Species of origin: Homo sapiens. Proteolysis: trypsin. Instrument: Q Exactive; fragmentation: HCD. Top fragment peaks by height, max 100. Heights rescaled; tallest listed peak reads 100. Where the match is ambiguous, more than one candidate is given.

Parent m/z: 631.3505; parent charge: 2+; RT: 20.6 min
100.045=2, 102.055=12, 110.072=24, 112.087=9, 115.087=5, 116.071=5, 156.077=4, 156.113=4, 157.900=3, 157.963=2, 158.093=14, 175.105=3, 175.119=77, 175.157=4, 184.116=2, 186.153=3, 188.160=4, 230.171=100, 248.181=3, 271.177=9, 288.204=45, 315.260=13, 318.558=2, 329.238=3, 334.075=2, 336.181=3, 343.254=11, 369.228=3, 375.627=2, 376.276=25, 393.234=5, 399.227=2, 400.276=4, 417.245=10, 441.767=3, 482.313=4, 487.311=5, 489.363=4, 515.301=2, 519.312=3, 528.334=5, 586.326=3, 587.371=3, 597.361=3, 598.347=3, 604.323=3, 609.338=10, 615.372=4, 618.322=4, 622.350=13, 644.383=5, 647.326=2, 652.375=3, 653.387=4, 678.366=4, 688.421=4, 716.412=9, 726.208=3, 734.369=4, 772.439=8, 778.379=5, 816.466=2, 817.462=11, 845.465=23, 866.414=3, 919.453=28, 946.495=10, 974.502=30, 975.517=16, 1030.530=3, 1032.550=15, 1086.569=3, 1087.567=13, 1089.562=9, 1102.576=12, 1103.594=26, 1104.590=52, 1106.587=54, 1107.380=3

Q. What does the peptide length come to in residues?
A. Number of residues: 9.

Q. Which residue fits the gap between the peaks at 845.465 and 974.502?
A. Observed difference: 129.037. Matching residue: glutamate (E). Residue mass: 129.043.

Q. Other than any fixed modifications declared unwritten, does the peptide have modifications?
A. Yes: a TMT 6/10/11-plex tag on the N-terminus.

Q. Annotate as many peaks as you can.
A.
175.119,y1
288.204,y2
417.245,y3
647.326,y5
734.369,y6
919.453,y8
343.254,b1
400.276,b2
528.334,b3
615.372,b4
716.412,b5
845.465,b6
974.502,b7
1087.567,b8
158.093,y1-NH3
271.177,y2-NH3
597.361,b4-H2O
598.347,b4-NH3
315.260,a1
587.371,a4
688.421,a5
817.462,a6
622.350,p-H2O++
102.055,Imm-E
112.087,Imm-R-NH3
230.171,intact tag

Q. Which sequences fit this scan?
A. (tmt)-LGQSTEELR
ID confidence: very strong